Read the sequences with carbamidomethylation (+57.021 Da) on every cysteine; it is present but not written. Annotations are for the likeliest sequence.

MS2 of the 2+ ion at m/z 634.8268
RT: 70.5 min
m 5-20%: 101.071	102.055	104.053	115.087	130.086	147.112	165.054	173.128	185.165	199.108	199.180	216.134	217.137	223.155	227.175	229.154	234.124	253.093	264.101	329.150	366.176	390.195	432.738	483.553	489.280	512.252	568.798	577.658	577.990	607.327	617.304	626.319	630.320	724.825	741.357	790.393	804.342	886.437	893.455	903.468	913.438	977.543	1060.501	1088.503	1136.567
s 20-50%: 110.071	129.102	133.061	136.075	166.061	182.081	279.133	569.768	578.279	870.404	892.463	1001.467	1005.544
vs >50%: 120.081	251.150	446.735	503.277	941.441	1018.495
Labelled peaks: 133.061 (y1 +N) | 264.101 (y2 +M) | 790.393 (y6) | 903.468 (y7 +L) | 1018.495 (y8 +D) | 578.279 (y9^2 +H) | 251.150 (b2 +IH) | 366.176 (b3 +D) | 892.463 (b7) | 446.735 (b7^2) | 1005.544 (b8 +L) | 503.277 (b8^2) | 568.798 (b9^2 +M) | 886.437 (y7-NH3) | 1001.467 (y8-NH3) | 569.768 (y9-NH3^2) | 223.155 (a2) | 253.093 (internal HD) | 101.071 (imm Q) | 102.055 (imm E) | 104.053 (imm M) | 110.071 (imm H)
Peptide candidates:
- IHDLREQLMN - 99%
PTMs: none; Molecular formula: C53H89N17O17S; Calculated mass: 1267.6343 Da; Mass error: +3.7 ppm; Matched intensity: 43%; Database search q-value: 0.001; From protein: Disks large homolog 4 (DLG4, P78352); Position in protein: 404-413; Organism: Homo sapiens; Neutral mass: 1267.639 Da

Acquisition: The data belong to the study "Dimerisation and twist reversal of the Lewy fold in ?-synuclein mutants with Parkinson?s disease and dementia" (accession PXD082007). Biological source: Homo sapiens. The sample: material: brain; extract: sarkosyl-insoluble fraction; method: label-free LC-MS/MS, Q Exactive Plus. The digesting enzyme was trypsin. The data were collected using HCD fragmentation.